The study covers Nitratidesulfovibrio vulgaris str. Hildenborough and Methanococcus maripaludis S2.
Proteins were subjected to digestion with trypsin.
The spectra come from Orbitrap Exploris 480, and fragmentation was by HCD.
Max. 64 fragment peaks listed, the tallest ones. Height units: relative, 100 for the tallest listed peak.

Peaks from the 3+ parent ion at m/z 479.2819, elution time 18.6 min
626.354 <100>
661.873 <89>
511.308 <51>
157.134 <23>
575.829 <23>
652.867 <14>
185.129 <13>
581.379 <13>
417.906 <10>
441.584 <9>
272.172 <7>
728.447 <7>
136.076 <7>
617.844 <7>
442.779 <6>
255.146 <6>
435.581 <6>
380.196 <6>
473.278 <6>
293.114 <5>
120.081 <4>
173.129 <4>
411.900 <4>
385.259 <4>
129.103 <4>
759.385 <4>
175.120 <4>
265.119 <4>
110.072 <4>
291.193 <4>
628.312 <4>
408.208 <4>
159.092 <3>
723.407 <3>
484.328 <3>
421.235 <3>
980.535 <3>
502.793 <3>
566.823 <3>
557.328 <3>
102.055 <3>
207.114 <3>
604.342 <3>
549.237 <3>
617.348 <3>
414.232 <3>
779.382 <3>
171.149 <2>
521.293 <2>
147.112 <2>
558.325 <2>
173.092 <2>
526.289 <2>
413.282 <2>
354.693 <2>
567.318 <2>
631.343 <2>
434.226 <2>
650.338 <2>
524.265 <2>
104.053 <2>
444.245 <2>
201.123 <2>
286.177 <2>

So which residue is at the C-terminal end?
Arginine, i.e. R.

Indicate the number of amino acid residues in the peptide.
The peptide is 12 residues long.

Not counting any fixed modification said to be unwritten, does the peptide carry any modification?
Modifications to report: none.

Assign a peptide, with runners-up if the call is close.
{"LATEHRFPVIPR": "99%"}

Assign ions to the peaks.
175.120 y1 | 272.172 y2 | 385.259 y3 | 484.328 y4 | 581.379 y5 | 291.193 y5++ | 728.447 y6 | 442.779 y7++ | 511.308 y8++ | 575.829 y9++ | 626.354 y10++ | 417.906 y10+++ | 661.873 y11++ | 441.584 y11+++ | 185.129 b2 | 286.177 b3 | 354.693 b6++ | 526.289 b9++ | 255.146 y2-NH3 | 502.793 y8-NH3++ | 566.823 y9-H2O++ | 567.318 y9-NH3++ | 617.348 y10-H2O++ | 617.844 y10-NH3++ | 652.867 y11-H2O++ | 157.134 a2 | 473.278 parent-H2O+++ | 173.092 AT internal | 102.055 Imm-E | 110.072 Imm-H | 120.081 Imm-F
Probable co-eluting peptide: SKEVIVEEISSSK (3+, m/z 478.93): 147.112 y1 | 408.208 y4 | 444.245 b4 | 521.293 y5 | 557.328 b5 | 650.338 y6 | 779.382 y7